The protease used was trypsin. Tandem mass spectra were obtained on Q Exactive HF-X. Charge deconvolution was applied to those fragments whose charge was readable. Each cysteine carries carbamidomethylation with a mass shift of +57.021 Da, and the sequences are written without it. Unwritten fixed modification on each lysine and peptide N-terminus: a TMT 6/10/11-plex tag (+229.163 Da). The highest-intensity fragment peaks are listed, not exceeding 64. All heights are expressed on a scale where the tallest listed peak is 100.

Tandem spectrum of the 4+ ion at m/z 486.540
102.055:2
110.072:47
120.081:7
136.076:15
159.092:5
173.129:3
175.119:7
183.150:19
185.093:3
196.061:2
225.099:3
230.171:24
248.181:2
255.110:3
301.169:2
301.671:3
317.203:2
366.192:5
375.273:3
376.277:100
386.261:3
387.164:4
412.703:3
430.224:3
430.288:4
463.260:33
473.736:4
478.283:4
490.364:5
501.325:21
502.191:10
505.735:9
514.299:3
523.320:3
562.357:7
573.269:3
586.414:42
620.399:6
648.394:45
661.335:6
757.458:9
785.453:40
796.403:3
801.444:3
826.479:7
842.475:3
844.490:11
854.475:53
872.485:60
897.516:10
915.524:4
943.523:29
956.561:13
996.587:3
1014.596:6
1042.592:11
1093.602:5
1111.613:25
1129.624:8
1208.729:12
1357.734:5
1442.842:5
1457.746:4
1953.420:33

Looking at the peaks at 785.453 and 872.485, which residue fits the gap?
The spacing comes out at 87.032. That corresponds to serine (S), residue mass 87.032.

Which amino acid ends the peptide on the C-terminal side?
Lysine, i.e. K.

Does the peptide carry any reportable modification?
No, none to report.

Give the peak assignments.
| m/z | ion |
|---|---|
| 376.277 | y1 |
| 586.414 | y3 |
| 317.203 | b1 |
| 430.288 | b2 |
| 501.325 | b3 |
| 648.394 | b4 |
| 785.453 | b5 |
| 872.485 | b6 |
| 943.523 | b7 |
| 1042.592 | b8 |
| 1129.624 | b9 |
| 1357.734 | b11 |
| 854.475 | b6-H2O |
| 463.260 | b7-H2O²⁺ |
| 1111.613 | b9-H2O |
| 620.399 | a4 |
| 757.458 | a5 |
| 844.490 | a6 |
| 915.524 | a7 |
| 1014.596 | a8 |
| 225.099 | internal HS |
| 110.072 | imm(H) |
| 120.081 | imm(F) |
| 230.171 | tag ion |

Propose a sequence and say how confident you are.
#1 SIAFHSAVSLDPIK | 99%

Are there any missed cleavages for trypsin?
Missed cleavages: none.

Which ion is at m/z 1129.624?
m/z 1129.624 = b9; the first 9 residues (SIAFHSAVS), charge 1+.

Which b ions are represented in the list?
b1, b2, b3, b4, b5, b6, b7, b8, b9 and b11.